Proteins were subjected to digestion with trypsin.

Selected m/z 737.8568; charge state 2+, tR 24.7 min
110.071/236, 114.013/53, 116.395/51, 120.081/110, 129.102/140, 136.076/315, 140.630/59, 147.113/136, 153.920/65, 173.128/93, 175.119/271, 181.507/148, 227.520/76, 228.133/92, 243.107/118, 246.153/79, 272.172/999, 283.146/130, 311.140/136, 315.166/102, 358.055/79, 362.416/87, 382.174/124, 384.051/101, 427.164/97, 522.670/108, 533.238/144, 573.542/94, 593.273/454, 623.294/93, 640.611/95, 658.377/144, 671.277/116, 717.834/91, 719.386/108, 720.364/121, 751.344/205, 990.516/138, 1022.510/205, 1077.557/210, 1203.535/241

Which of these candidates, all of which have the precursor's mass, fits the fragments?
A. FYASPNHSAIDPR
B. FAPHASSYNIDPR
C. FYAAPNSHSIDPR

Answer C: FYAAPNSHSIDPR. Matched b and y ions: 5 for A, 4 for B and 7 for C.

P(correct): 0.98
Ion assignments:
  110.07 imm(H)
  120.08 imm(F)
  136.08 imm(Y)
  175.12 y1
  272.17 y2
  283.15 a2
  311.14 b2
  382.17 b3
  593.27 b11-H2O++
  751.34 b7
  1022.51 y9
  1203.54 b11